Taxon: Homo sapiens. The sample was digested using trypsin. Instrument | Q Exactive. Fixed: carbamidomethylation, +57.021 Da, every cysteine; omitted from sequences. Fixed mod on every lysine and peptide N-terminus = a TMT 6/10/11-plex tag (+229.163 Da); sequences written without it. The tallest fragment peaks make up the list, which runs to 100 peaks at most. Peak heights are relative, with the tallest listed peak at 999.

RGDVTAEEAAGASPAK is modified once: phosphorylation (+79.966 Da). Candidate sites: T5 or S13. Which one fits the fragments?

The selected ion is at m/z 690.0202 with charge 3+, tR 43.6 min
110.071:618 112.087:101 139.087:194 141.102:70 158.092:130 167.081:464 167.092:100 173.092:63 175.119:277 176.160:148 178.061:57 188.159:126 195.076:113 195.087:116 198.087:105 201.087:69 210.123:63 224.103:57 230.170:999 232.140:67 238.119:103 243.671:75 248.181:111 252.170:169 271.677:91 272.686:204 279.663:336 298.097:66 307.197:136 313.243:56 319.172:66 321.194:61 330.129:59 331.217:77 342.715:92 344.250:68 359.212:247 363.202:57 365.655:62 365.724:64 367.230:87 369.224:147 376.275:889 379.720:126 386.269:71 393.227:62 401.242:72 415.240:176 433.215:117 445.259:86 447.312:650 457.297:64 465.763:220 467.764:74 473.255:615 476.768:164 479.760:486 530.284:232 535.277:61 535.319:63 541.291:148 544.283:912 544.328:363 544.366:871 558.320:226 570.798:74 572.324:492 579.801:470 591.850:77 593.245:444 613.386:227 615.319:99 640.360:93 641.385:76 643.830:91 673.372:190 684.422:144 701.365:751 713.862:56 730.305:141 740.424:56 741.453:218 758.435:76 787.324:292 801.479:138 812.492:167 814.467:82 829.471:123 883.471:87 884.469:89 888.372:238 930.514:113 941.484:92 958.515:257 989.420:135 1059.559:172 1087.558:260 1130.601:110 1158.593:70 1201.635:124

Modification site S13, peptide RGDVTAEEAAGAS(+79.97)PAK. S13 accounts for b7^2 at 479.760, b8^2 at 544.283 and b9^2 at 579.801, which T5 cannot do.

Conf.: confident, 99%
Interpreted peaks: {"immonium R-NH3": 112.087, "TA internal": 173.092, "AE internal": 201.087, "cleaved tag": 230.170, "y3^2": 272.686, "b3^2": 279.663, "y4-H3PO4^2": 307.197, "AEE internal": 330.129, "y5-H3PO4^2": 342.715, "y1": 376.275, "b5^2": 379.720, "b1": 386.269, "b6^2": 415.240, "y2": 447.312, "b7^2": 479.760, "b8-H2O^2": 535.277, "b3-NH3": 541.291, "b8^2": 544.283, "y3": 544.366, "b3": 558.320, "b9-H2O^2": 570.798, "b9^2": 579.801, "y4-H3PO4": 613.386, "b10^2": 615.319, "b4-NH3": 640.360, "b11^2": 643.830, "y5-H3PO4": 684.422, "b13-H3PO4^2": 713.862, "b5-H2O": 740.424, "b5": 758.435, "a6": 801.479, "b6": 829.471, "a7": 930.514, "b7-NH3": 941.484, "b7": 958.515, "a8": 1059.559, "b8": 1087.558, "a9": 1130.601, "b9": 1158.593}